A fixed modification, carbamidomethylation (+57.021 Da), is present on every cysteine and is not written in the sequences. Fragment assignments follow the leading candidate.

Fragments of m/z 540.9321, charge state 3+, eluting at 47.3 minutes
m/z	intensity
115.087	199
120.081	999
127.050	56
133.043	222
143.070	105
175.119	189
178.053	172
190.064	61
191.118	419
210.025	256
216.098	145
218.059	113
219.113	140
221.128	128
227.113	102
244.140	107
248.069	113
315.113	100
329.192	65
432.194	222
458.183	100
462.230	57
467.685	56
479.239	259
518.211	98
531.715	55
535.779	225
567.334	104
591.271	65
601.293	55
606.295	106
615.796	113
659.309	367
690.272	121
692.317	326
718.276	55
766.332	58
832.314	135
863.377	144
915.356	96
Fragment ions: 175.119: y1, 462.230: y4, 591.271: y5, 692.317: y6, 601.293: b5, 244.140: a2
What it could be:
1. RDSLENTLTESEAR	0.90
Mass error: -0.4 ppm
Specificity: one end was not made by the enzyme

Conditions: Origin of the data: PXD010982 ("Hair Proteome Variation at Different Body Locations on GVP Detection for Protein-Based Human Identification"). Sample species: Homo sapiens. Experimental condition: material: hair. Protease: trypsin. MS instrument: Q Exactive | fragmentation: HCD.